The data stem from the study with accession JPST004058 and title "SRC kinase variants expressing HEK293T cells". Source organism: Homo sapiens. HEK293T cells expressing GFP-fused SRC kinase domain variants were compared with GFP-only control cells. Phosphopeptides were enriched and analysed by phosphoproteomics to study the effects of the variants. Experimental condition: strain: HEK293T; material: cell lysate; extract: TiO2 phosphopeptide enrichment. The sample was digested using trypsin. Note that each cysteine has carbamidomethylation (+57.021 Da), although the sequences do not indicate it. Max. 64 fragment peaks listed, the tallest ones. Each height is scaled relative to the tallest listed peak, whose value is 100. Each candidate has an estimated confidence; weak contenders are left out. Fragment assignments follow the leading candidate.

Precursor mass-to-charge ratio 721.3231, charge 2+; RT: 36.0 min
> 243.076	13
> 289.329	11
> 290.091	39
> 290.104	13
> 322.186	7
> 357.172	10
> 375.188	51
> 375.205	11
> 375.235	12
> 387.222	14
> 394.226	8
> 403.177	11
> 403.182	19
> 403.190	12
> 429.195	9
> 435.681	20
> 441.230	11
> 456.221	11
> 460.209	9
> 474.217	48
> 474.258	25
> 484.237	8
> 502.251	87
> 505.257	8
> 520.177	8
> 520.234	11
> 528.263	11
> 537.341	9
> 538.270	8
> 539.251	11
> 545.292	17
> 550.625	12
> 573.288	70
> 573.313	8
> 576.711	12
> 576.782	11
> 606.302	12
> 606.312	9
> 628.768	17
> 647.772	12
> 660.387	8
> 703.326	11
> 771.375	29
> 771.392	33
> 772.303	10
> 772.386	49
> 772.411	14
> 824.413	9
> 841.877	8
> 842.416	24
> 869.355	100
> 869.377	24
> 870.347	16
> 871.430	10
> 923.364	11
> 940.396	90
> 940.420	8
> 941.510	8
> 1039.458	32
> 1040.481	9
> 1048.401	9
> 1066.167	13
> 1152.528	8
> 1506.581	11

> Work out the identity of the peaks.
322.186 (y2), 772.303 (y6), 869.355 (y7), 940.396 (y8), 1039.458 (y9), 520.234 (y9(2+)), 576.782 (y10(2+)), 403.182 (b4), 502.251 (b5), 573.288 (b6), 771.375 (y7-H3PO4), 842.416 (y8-H3PO4), 923.364 (y8-NH3), 484.237 (b5-H2O), 375.188 (a4), 474.258 (a5), 545.292 (a6)

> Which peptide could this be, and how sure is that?
SSDLVAPS[+79.9663]PDAFR
Confidence: 99%

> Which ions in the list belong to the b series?
b4, b5 and b6.